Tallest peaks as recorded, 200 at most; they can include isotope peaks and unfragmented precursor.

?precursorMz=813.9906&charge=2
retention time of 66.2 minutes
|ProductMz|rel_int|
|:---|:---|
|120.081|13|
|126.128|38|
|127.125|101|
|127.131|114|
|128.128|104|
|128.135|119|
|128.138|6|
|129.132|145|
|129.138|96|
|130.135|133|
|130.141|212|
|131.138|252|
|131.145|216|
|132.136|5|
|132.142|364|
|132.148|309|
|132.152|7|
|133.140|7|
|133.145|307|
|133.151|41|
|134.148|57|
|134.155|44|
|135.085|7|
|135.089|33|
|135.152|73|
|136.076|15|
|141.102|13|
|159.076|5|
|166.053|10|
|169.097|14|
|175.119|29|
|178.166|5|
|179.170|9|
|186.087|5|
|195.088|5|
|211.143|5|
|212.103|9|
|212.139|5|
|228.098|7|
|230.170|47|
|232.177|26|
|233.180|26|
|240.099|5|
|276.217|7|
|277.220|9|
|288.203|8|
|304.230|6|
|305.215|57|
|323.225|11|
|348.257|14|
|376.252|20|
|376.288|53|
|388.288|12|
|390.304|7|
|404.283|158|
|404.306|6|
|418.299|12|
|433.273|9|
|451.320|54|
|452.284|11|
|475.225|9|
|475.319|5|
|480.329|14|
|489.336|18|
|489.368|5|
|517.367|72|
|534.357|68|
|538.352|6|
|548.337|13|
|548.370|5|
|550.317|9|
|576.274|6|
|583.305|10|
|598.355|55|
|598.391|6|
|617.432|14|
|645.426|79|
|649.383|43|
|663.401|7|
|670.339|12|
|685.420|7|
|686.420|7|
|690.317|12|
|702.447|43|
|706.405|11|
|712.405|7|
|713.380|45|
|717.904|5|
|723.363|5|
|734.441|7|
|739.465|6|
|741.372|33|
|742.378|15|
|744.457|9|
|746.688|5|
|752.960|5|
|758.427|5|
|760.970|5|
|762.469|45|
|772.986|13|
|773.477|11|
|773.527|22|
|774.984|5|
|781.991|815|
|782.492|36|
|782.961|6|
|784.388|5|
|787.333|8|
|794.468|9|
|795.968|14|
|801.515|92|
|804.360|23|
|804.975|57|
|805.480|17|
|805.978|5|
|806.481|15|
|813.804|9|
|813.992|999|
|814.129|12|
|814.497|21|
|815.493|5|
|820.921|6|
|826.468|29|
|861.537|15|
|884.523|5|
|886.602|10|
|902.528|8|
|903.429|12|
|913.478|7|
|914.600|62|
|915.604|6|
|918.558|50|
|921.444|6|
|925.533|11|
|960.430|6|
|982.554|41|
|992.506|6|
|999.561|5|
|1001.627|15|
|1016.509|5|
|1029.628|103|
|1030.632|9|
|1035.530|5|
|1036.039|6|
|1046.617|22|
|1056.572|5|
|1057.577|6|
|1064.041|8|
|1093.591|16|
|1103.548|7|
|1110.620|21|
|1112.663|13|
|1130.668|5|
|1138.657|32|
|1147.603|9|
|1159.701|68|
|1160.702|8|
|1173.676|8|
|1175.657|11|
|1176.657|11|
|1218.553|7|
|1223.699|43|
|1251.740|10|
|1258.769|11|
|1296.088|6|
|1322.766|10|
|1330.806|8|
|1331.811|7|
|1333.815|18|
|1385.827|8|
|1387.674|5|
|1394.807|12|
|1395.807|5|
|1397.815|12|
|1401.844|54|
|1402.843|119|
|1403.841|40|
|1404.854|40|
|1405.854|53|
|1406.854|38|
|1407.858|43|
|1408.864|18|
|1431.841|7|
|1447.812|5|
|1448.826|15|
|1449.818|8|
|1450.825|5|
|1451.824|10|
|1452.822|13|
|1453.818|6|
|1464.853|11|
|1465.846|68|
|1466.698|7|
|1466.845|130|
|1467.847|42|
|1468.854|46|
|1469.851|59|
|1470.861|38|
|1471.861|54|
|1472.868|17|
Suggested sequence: (tmtpro)-VLQGVIDM(ox)K(tmtpro)
Probability correct: 99%
Modifications: a TMTpro tag on the N-terminus, oxidation on M8 and a TMTpro tag on K9; Elemental formula: C60[13C]14H129N13[15N]4O20S; Calculated mass: 1625.9672 Da; Mass error: -0.3 ppm; Bond coverage: 8 of 8; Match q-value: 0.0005; Source protein: Armadillo repeat-containing protein 8 (Armc8, Q9DBR3); Position in protein: 36-44; Neutral mass: 1625.967 Da; Residues the ladder does not order: none
Annotation: 126.13: reporter ion; 127.13: reporter ion; 127.13: reporter ion; 128.13: reporter ion; 128.14: reporter ion; 128.14: reporter ion; 129.13: reporter ion; 129.14: reporter ion; 130.14: reporter ion; 130.14: reporter ion; 131.14: reporter ion; 131.15: reporter ion; 132.14: reporter ion; 132.14: reporter ion; 132.15: reporter ion; 132.15: reporter ion; 133.14: reporter ion; 133.15: reporter ion; 133.15: reporter ion; 134.15: reporter ion; 134.16: reporter ion; 135.15: reporter ion; 305.22: intact tag; 376.29: a1; 404.28: b1; 451.32: y1; 475.23: internal VIDM(ox); 489.37: a2; 517.37: b2; 534.36: y2-CH4SO; 598.36: y2; 617.43: a3; 645.43: b3; 649.38: y3-CH4SO; 685.42: b4-NH3; 702.45: b4; 713.38: y3; 762.47: y4-CH4SO; 781.99: p-CH4SO++; 782.49: p-CH4SO++ isotope; 801.52: b5; 813.99: p++; 814.50: p++ isotope; 826.47: y4; 861.54: y5-CH4SO; 886.60: a6; 914.60: b6; 915.60: b6 isotope; 918.56: y6-CH4SO; 925.53: y5; 982.55: y6; 1001.63: a7; 1029.63: b7; 1030.63: b7 isotope; 1046.62: y7-CH4SO; 1093.59: y7-NH3; 1110.62: y7; 1112.66: b8-CH4SO; 1159.70: y8-CH4SO; 1160.70: y8-CH4SO isotope; 1223.70: y8

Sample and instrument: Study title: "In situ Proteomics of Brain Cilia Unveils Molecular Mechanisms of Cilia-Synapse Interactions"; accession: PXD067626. Taxon: Mus musculus. The digestion used trypsin. Dissociation method: HCD.